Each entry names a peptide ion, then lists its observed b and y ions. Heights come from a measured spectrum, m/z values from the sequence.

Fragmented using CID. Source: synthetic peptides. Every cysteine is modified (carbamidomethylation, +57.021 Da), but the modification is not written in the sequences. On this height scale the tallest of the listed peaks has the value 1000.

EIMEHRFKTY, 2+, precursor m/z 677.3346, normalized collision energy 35
-----
243.134 : 42 b2
283.129 : 72 y2
374.174 : 31 b3
398.692 : 15 b6(2+)
411.224 : 38 y3
426.230 : 89 y6(2+)
472.226 : 60 b7(2+)
490.751 : 30 y7(2+)
503.217 : 56 b4
536.274 : 388 b8(2+)
556.271 : 314 y8(2+)
558.292 : 50 y4
586.798 : 1000 b9(2+)
612.813 : 53 y9(2+)
640.276 : 188 b5
714.393 : 141 y5
796.377 : 43 b6
851.452 : 133 y6
943.445 : 48 b7
980.495 : 58 y7
1071.540 : 67 b8
1111.535 : 43 y8
1172.588 : 17 b9
-----

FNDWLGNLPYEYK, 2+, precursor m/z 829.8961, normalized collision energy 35
-----
262.119 : 24 b2
310.176 : 81 y2
377.146 : 96 b3
439.219 : 37 y3
548.787 : 1 y9(2+)
563.225 : 91 b4
602.282 : 28 y4
641.827 : 32 y10(2+)
676.309 : 265 b5
699.335 : 960 y5
699.340 : 960 y11(2+)
733.330 : 37 b6
756.362 : 33 y12(2+)
812.419 : 290 y6
847.373 : 48 b7
926.462 : 188 y7
960.457 : 245 b8
983.483 : 1000 y8
1057.510 : 11 b9
1096.567 : 360 y9
1220.573 : 20 b10
1282.647 : 106 y10
1349.616 : 94 b11
1397.674 : 107 y11
1511.717 : 2 y12
1512.679 : 36 b12
-----

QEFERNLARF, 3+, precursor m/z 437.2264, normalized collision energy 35
-----
166.086 : 213 y1
197.116 : 12 y3(2+)
253.658 : 73 y4(2+)
258.108 : 58 b2
310.679 : 21 y5(2+)
322.187 : 110 y2
345.664 : 281 b5(2+)
388.730 : 659 y6(2+)
393.224 : 963 y3
402.685 : 22 b6(2+)
405.177 : 96 b3
453.251 : 354 y7(2+)
459.227 : 30 b7(2+)
494.746 : 20 b8(2+)
506.309 : 147 y4
526.785 : 1000 y8(2+)
534.219 : 29 b4
572.797 : 151 b9(2+)
591.307 : 112 y9(2+)
620.352 : 70 y5
690.321 : 30 b5
776.453 : 16 y6
804.363 : 2 b6
917.448 : 1 b7
-----